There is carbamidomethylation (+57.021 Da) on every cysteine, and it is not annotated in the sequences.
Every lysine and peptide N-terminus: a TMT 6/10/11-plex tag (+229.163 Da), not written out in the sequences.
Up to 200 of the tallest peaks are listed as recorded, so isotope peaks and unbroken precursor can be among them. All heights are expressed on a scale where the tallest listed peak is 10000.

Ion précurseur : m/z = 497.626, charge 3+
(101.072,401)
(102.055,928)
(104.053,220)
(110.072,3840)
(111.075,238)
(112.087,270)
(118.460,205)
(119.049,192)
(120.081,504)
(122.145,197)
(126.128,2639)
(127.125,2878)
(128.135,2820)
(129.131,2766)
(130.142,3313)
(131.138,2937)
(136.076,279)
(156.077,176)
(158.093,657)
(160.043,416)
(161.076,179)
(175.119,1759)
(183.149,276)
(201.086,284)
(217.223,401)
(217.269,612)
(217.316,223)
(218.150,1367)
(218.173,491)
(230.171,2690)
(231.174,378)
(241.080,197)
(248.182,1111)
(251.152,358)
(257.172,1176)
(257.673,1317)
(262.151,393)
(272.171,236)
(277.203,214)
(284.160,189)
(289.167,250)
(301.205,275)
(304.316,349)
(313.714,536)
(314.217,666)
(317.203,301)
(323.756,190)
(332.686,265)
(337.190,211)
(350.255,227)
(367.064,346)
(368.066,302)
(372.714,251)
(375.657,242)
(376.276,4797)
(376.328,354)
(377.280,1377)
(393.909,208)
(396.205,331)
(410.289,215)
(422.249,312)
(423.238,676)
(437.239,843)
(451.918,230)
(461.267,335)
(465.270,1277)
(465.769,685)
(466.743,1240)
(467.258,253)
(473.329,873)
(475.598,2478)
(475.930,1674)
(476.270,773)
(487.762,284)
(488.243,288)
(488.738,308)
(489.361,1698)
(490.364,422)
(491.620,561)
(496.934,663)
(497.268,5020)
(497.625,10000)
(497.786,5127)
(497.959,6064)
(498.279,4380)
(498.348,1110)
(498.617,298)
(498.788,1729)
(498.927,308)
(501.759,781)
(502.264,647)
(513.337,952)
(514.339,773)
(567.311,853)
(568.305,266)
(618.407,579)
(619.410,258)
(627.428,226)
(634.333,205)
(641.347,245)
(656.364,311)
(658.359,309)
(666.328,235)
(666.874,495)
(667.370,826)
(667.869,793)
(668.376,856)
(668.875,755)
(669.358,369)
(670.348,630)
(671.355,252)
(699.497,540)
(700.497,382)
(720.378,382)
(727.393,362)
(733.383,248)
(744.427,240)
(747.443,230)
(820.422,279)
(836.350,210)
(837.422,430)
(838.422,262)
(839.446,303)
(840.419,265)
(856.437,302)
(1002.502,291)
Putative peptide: REASAEELK [probable]
Modified residues: only the fixed ones; Theoretical neutral mass: 1489.8506 Da; Intensity explained: 44%; Cleavages seen: 5 of 8; Source protein: DnaJ homolog subfamily C member 11 (Dnajc11, A6IUF7); Protein positions: 23-31; Taxon: Rattus norvegicus; Order taken from the database: R1-S4
Identified fragments:
- 376.276: y1
- 489.361: y2
- 618.407: y3
- 747.443: y4
- 337.190: b4++
- 744.427: b5
- 372.714: b5++
- 437.239: b6++
- 1002.502: b7
- 501.759: b7++
- 656.364: b4-NH3
- 727.393: b5-NH3
- 856.437: b6-NH3
- 491.620: parent-H2O+++
- 497.625: parent+++
- 102.055: immonium E
- 112.087: immonium R-NH3
- 230.171: cleaved tag
- 126.128: reporter ion
- 127.125: reporter ion
- 128.135: reporter ion
- 129.131: reporter ion
- 130.142: reporter ion
- 131.138: reporter ion
- 231.174: cleaved tag 13C
- 377.280: y1 13C
- 490.364: y2 13C
- 497.959: parent+++ 13C
- 502.264: b7++ 13C
- 619.410: y3 13C

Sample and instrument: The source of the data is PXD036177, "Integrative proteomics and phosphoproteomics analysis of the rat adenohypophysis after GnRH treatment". Material from Rattus norvegicus was analysed. Conditions of this sample: material: adenohypophysis; multiplexed conditions: negative control and GnRH (gonadorelin) treated. Proteins were cut into peptides with trypsin. Fragmentation: HCD; instrument: Q Exactive HF.